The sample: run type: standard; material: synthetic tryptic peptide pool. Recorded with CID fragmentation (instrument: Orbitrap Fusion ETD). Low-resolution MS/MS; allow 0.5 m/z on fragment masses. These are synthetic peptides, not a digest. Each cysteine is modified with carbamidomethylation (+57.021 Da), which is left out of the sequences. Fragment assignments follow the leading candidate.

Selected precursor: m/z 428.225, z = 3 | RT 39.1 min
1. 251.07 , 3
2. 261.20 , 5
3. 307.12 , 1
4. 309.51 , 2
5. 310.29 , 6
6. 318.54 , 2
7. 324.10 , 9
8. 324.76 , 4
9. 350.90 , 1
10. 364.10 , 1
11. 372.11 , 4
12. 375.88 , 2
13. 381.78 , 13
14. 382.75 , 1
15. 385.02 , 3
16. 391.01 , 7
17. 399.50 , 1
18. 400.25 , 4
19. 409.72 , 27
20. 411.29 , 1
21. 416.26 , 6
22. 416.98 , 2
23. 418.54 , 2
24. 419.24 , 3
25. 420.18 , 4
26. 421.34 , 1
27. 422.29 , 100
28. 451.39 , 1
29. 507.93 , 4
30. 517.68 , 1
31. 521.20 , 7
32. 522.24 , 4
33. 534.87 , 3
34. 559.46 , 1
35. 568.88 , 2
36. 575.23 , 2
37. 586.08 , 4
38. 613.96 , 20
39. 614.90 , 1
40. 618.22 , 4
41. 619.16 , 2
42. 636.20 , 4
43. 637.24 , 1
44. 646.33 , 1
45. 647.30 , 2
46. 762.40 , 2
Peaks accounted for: 420.18 y3 +LCK; 521.20 y4 +T; 261.20 y4^2; 636.20 y5 +D; 251.07 b2 +IH; 647.30 b5 +IPW; 324.10 b5^2; 762.40 b6 +D; 381.78 b6^2; 618.22 y5-H2O; 422.29 precursor-H2O^3; 421.34 y3+i; 619.16 y5-H2O+i; 637.24 y5+i
First choice: IHIPWDTLCK
Probability: 99%
PTMs: only the fixed ones
Chemical formula: C59H91N15O15S
Cleavages seen: 4 of 9
Precursor neutral mass: 1281.653 Da
Stretches of unproven order: I1-H2, I3-W5, L8-K10